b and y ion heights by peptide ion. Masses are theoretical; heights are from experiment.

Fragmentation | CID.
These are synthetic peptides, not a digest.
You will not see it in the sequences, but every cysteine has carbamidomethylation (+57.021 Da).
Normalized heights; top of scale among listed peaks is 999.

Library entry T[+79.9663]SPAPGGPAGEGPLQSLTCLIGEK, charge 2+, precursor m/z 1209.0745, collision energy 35
m/z=437.143; intensity=20; assignment=b4 | m/z=446.261; intensity=50; assignment=y4 | m/z=559.345; intensity=40; assignment=y5 | m/z=648.239; intensity=10; assignment=b7 | m/z=679.871; intensity=10; assignment=y12²⁺ | m/z=719.376; intensity=70; assignment=y6 |
m/z=745.292; intensity=40; assignment=b8 | m/z=801.414; intensity=10; assignment=y15²⁺ | m/z=816.329; intensity=10; assignment=b9 | m/z=820.423; intensity=80; assignment=y7 | m/z=873.350; intensity=30; assignment=b10 | m/z=885.459; intensity=50; assignment=y17²⁺ |
m/z=913.969; intensity=70; assignment=y18²⁺ | m/z=933.507; intensity=60; assignment=y8 | m/z=942.480; intensity=30; assignment=y19²⁺ | m/z=991.007; intensity=999; assignment=y20²⁺ | m/z=1002.393; intensity=30; assignment=b11 | m/z=1020.539; intensity=140; assignment=y9 |
m/z=1026.525; intensity=40; assignment=y21²⁺ | m/z=1059.414; intensity=30; assignment=b12 | m/z=1075.052; intensity=440; assignment=y22²⁺ | m/z=1118.568; intensity=60; assignment=y23²⁺ | m/z=1148.598; intensity=50; assignment=y10 | m/z=1156.467; intensity=10; assignment=b13 |
m/z=1261.682; intensity=70; assignment=y11 | m/z=1269.551; intensity=10; assignment=b14 | m/z=1358.735; intensity=100; assignment=y12 | m/z=1397.610; intensity=20; assignment=b15 | m/z=1415.756; intensity=210; assignment=y13 | m/z=1544.799; intensity=170; assignment=y14 |
m/z=1601.820; intensity=130; assignment=y15 | m/z=1672.857; intensity=40; assignment=y16 | m/z=1769.910; intensity=80; assignment=y17 | m/z=1826.932; intensity=50; assignment=y18 | m/z=1883.953; intensity=10; assignment=y19 | m/z=1971.888; intensity=10; assignment=b20 |
m/z=1981.006; intensity=70; assignment=y20

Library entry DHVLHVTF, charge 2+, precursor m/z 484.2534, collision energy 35
m/z=166.086; intensity=100; assignment=y1 | m/z=253.093; intensity=190; assignment=b2 | m/z=267.134; intensity=350; assignment=y2 | m/z=301.656; intensity=40; assignment=b5²⁺ | m/z=351.190; intensity=160; assignment=b6²⁺ | m/z=352.162; intensity=120; assignment=b3 |
m/z=366.202; intensity=40; assignment=y3 | m/z=401.714; intensity=999; assignment=b7²⁺ | m/z=426.740; intensity=80; assignment=y7²⁺ | m/z=465.246; intensity=50; assignment=b4 | m/z=503.261; intensity=40; assignment=y4 | m/z=602.305; intensity=180; assignment=b5 |
m/z=616.345; intensity=80; assignment=y5 | m/z=701.373; intensity=420; assignment=b6 | m/z=715.414; intensity=150; assignment=y6 | m/z=802.421; intensity=90; assignment=b7

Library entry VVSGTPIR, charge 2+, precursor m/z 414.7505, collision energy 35
m/z=175.119; intensity=50; assignment=y1 | m/z=199.144; intensity=360; assignment=b2 | m/z=286.176; intensity=30; assignment=b3 | m/z=343.198; intensity=10; assignment=b4 | m/z=365.216; intensity=20; assignment=y7²⁺ | m/z=385.256; intensity=70; assignment=y3 |
m/z=444.245; intensity=40; assignment=b5 | m/z=486.303; intensity=20; assignment=y4 | m/z=543.325; intensity=50; assignment=y5 | m/z=630.357; intensity=999; assignment=y6 | m/z=654.382; intensity=10; assignment=b7 | m/z=729.425; intensity=10; assignment=y7

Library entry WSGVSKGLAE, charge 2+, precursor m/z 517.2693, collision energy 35
m/z=148.060; intensity=40; assignment=y1 | m/z=219.098; intensity=190; assignment=y2 | m/z=274.119; intensity=280; assignment=b2 | m/z=302.669; intensity=20; assignment=y6²⁺ | m/z=331.140; intensity=50; assignment=b3 | m/z=332.182; intensity=10; assignment=y3 |
m/z=352.203; intensity=10; assignment=y7²⁺ | m/z=389.203; intensity=60; assignment=y4 | m/z=408.224; intensity=10; assignment=b8²⁺ | m/z=424.230; intensity=40; assignment=y9²⁺ | m/z=430.208; intensity=270; assignment=b4 | m/z=443.743; intensity=150; assignment=b9²⁺ |
m/z=604.330; intensity=549; assignment=y6 | m/z=645.336; intensity=100; assignment=b6 | m/z=702.357; intensity=120; assignment=b7 | m/z=703.398; intensity=130; assignment=y7 | m/z=760.420; intensity=999; assignment=y8 | m/z=815.441; intensity=170; assignment=b8 |
m/z=847.452; intensity=190; assignment=y9 | m/z=886.478; intensity=320; assignment=b9

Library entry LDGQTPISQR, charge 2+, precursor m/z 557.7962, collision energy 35
m/z=175.119; intensity=20; assignment=y1 | m/z=229.118; intensity=60; assignment=b2 | m/z=286.140; intensity=20; assignment=b3 | m/z=300.677; intensity=40; assignment=y5²⁺ | m/z=303.178; intensity=50; assignment=y2 | m/z=351.201; intensity=10; assignment=y6²⁺ |
m/z=390.210; intensity=230; assignment=y3 | m/z=414.198; intensity=80; assignment=b4 | m/z=415.230; intensity=160; assignment=y7²⁺ | m/z=443.741; intensity=120; assignment=y8²⁺ | m/z=501.254; intensity=50; assignment=y9²⁺ | m/z=503.294; intensity=20; assignment=y4 |
m/z=515.246; intensity=180; assignment=b5 | m/z=600.346; intensity=999; assignment=y5 | m/z=701.394; intensity=430; assignment=y6 | m/z=725.383; intensity=60; assignment=b7 | m/z=812.415; intensity=10; assignment=b8 | m/z=829.453; intensity=20; assignment=y7 |
m/z=886.474; intensity=130; assignment=y8 | m/z=940.473; intensity=20; assignment=b9 | m/z=1001.501; intensity=20; assignment=y9

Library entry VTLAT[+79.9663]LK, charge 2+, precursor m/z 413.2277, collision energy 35
m/z=201.123; intensity=390; assignment=b2 | m/z=260.197; intensity=40; assignment=y2 | m/z=313.170; intensity=50; assignment=y5²⁺ | m/z=314.207; intensity=20; assignment=b3 | m/z=363.694; intensity=360; assignment=y6²⁺ | m/z=385.245; intensity=100; assignment=b4 |
m/z=441.211; intensity=50; assignment=y3 | m/z=512.248; intensity=200; assignment=y4 | m/z=625.332; intensity=999; assignment=y5 | m/z=726.380; intensity=130; assignment=y6

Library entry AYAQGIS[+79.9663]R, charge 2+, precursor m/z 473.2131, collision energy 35
m/z=175.119; intensity=70; assignment=y1 | m/z=235.108; intensity=709; assignment=b2 | m/z=306.145; intensity=320; assignment=b3 | m/z=320.644; intensity=20; assignment=y5²⁺ | m/z=342.117; intensity=240; assignment=y2 | m/z=356.163; intensity=240; assignment=y6²⁺ |
m/z=434.203; intensity=270; assignment=b4 | m/z=437.695; intensity=150; assignment=y7²⁺ | m/z=455.201; intensity=150; assignment=y3 | m/z=491.225; intensity=40; assignment=b5 | m/z=512.223; intensity=549; assignment=y4 | m/z=604.309; intensity=150; assignment=b6 |
m/z=640.281; intensity=80; assignment=y5 | m/z=711.319; intensity=999; assignment=y6 | m/z=771.307; intensity=20; assignment=b7